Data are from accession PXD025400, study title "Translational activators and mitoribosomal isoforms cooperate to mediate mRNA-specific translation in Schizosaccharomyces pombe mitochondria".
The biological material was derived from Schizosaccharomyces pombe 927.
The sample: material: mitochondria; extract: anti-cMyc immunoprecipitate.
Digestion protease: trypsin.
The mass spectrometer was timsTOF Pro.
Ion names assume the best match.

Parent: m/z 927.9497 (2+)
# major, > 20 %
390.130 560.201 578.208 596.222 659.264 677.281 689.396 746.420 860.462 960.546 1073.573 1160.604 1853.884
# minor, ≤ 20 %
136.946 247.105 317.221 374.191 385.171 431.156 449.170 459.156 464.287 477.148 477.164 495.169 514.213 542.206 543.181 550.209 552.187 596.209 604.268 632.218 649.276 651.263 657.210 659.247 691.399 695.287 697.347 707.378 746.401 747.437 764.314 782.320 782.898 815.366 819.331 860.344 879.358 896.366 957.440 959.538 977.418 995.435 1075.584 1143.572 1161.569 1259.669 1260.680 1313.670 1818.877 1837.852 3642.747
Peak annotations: 317.221: y3+ | 464.287: y4+ | 689.396: y6+ | 746.420: y7+ | 860.462: y8+ | 959.538: y9+ | 1073.573: y10+ | 1160.604: y11+ | 1259.669: y12+ | 495.169: b4+ | 596.222: b5+ | 695.287: b6+ | 782.320: b7+ | 896.366: b8+ | 995.435: b9+ | 1143.572: y11-NH3+ | 390.130: b3-H2O+ | 477.164: b4-H2O+ | 578.208: b5-H2O+ | 677.281: b6-H2O+ | 764.314: b7-H2O+ | 977.418: b9-H2O+
Leading candidate: EYDSTVSNVNGPQFIGK
Probability: 0.99
Close rivals: none found
PTMs: none; Monoisotopic mass: 1853.8796 Da; Precursor error: +2.9 ppm; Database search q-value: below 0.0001; Species: Schizosaccharomyces pombe; Precursor neutral mass: 1853.885 Da; Order not fixed by the main ion series: E1-S4, P12-Q13, I15-K17